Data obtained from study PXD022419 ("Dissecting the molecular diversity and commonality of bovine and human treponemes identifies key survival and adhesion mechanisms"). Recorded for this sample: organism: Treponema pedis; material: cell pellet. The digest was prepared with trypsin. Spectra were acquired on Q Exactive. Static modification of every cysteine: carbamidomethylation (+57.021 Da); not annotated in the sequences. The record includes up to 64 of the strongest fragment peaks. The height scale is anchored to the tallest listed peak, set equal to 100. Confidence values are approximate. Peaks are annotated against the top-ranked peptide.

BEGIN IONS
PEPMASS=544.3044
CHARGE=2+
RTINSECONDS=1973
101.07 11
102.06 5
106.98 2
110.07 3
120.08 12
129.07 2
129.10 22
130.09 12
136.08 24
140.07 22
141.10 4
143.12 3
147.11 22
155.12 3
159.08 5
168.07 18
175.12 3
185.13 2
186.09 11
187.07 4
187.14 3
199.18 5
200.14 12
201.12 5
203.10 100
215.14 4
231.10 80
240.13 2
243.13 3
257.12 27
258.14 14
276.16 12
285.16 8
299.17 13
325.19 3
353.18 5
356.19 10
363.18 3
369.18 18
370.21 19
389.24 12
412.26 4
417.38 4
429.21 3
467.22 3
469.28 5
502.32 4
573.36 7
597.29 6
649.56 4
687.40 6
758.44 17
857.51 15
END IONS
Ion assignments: [(147.11, "y1 +K"), (276.16, "y2 +E"), (389.24, "y3 +I"), (502.32, "y4 +L"), (573.36, "y5 +A"), (687.40, "y6 +N"), (758.44, "y7 +A"), (857.51, "y8 +V"), (231.10, "b2 +TE"), (129.10, "y1-H2O"), (130.09, "y1-NH3"), (258.14, "y2-H2O"), (203.10, "a2"), (185.13, "AL internal"), (186.09, "AN internal"), (215.14, "IE-CO internal"), (243.13, "IE internal"), (257.12, "ANA internal"), (285.16, "VAN internal"), (299.17, "NAL internal"), (356.19, "VANA internal"), (370.21, "ANAL internal"), (412.26, "NALI internal"), (102.06, "immonium E")]
Candidate: TEVANALIEK
Match confidence: secure, 99%
PTMs: none; Chemical formula: C47H82N12O17; Calculated mass: 1086.5921 Da; Intensity explained: 69%; Source protein: Methyl-accepting chemotaxis protein (TPE_1170, S5ZU28); Measured neutral mass: 1086.594 Da; Stretches of unproven order: T1-E2